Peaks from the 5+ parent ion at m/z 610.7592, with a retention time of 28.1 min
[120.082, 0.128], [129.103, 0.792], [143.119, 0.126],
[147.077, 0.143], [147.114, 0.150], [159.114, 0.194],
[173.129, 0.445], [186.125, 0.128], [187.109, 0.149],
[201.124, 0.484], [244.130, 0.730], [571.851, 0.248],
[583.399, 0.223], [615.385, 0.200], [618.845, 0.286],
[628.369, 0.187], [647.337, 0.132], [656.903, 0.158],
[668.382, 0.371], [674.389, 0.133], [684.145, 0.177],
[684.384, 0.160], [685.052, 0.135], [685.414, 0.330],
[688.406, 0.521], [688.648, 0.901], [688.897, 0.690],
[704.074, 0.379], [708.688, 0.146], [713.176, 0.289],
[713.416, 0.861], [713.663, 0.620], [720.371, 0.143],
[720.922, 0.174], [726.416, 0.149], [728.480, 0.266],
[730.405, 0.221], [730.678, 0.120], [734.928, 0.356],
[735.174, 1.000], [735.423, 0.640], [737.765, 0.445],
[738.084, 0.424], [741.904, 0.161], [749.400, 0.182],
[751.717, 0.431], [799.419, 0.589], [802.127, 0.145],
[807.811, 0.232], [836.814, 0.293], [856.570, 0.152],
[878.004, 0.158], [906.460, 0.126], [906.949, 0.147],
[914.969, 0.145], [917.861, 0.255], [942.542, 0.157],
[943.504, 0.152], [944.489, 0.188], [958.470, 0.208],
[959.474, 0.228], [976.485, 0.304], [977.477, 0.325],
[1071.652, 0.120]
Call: LSVGGKSPLTGGIKEANAGGIASQKLANLGIK, confident
Mods: none; Molecular formula: C133H233N39O42; Theoretical neutral mass: 3048.7295 Da; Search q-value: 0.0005; From protein: Aldehyde:ferredoxin oxidoreductase (SAMN02745219_01163, A0A1M6EA57); Protein positions: 72-103; Observed mass: 3048.760 Da; Residues whose order the peaks leave open: L1-S2, V3-K6, G12-I13, E15-N17, G20-I21, S23-Q24, A27-L29, G30-I31
Fragment annotation: y1 = 147.114, y3++ = 159.114, y6 = 615.385, y7 = 728.480, y8 = 856.570, y10 = 1071.652, y11++ = 571.851, y13++ = 656.903, y14++ = 685.414, y15++ = 720.922, y18++ = 878.004, y19+++ = 628.369, y21+++ = 685.052, y22+++ = 704.074, y23+++ = 737.765, y25+++ = 807.811, y26+++ = 836.814, b2 = 201.124, b8 = 726.416, y1-H2O = 129.103, a2 = 173.129, internal SVG = 244.130

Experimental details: Organism(s): Desulfofundulus sp. TPOSR. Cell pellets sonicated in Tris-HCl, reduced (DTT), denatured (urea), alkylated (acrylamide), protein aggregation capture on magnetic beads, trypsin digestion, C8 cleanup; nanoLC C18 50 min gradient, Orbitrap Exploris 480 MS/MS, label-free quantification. Sample conditions: strain: TPOSR (DSM 110707); genome: GCF_011393055.1; material: cells; treatment: methanol (20 mM) as electron donor; time: mid-exponential phase. The peptides come from proteins digested with trypsin. Spectra from Orbitrap Exploris 480, fragmentation method HCD.